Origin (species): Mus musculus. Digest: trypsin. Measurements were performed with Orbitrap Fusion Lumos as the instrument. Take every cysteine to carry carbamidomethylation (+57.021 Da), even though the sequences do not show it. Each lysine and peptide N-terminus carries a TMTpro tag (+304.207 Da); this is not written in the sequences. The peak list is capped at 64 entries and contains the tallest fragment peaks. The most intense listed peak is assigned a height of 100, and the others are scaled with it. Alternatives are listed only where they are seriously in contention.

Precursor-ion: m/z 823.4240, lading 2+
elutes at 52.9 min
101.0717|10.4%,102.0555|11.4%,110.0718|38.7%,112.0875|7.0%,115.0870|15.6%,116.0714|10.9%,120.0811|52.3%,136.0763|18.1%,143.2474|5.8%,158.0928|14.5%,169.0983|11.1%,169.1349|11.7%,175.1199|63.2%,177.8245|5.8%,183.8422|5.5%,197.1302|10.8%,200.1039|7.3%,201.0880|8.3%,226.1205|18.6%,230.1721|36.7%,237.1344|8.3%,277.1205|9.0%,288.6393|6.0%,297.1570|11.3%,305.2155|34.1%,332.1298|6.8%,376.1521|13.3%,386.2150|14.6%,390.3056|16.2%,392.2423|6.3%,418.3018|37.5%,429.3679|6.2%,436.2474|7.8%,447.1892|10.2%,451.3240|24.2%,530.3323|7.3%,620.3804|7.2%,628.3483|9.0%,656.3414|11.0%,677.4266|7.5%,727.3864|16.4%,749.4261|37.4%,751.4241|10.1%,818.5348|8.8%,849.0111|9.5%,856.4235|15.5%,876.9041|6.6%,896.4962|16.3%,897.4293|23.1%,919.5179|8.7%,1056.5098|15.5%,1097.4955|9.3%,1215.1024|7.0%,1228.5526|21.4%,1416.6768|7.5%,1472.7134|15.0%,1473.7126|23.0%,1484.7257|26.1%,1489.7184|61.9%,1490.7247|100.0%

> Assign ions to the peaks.
- imm. Q, 101.0717
- imm. E, 102.0555
- imm. R-NH3, 112.0875
- imm. F, 120.0811
- y1-NH3, 158.0928
- y1, 175.1199
- intact tag, 305.2155
- internal-MAE, 332.1298
- a1, 390.3056
- b1, 418.3018
- b3, 620.3804
- b4, 749.4261
- b5, 896.4962
- y7, 897.4293
- y10, 1228.5526

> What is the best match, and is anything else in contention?
IMAEFFQQGDR
Assignment confidence: confident

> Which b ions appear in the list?
b1, b3, b4 and b5.